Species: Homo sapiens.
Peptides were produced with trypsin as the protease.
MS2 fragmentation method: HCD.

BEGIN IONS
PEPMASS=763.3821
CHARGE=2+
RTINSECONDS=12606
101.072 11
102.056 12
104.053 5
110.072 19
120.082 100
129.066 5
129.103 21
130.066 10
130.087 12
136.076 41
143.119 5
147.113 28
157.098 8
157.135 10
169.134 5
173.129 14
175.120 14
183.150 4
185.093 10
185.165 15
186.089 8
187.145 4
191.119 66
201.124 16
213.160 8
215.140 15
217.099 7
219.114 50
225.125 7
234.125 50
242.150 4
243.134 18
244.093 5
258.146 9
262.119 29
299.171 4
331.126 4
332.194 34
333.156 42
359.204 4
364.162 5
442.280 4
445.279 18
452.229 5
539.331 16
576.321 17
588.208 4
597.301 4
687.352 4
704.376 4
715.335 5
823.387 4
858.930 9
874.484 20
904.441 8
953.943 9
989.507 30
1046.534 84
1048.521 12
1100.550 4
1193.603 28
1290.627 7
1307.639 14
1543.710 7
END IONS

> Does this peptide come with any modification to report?
Yes. To report: deamidation on N6.

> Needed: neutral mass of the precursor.
1524.750 Da, i.e. (m/z − 1.00728) × 2.

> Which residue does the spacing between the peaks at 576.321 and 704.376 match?
They sit 128.055 apart, and that matches glutamine (Q) (residue mass 128.059).

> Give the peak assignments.
147.113 = y1+ +K, 332.194 = y3+ +GQ, 445.279 = y4+ +L, 576.321 = y5+ +M, 704.376 = y6+ +Q, 874.484 = y8+ +GL, 989.507 = y9+ +N(deam), 1046.534 = y10+ +G, 1193.603 = y11+ +F, 597.301 = y11++, 1307.639 = y12+ +N, 219.114 = b2+ +AF, 333.156 = b3+ +N, 129.103 = y1-H2O+, 130.087 = y1-NH3+, 258.146 = y2-NH3+, 687.352 = y6-NH3+, 1290.627 = y12-NH3+, 191.119 = a2+, 186.089 = int GQ, 234.125 = int FN-CO, 242.150 = int LQ, 262.119 = int FN, 299.171 = int GLQ, 101.072 = imm. Q, 104.053 = imm. M, 120.082 = imm. F

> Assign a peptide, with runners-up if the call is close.
AFNFGN(deam)GLQMLGQK
P(correct): 0.99
Other contenders: none found

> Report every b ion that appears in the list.
b2 and b3.

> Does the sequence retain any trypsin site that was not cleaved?
Missed sites: 0.

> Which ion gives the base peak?
At m/z 120.082: imm. F, corresponding to the immonium ion of phenylalanine.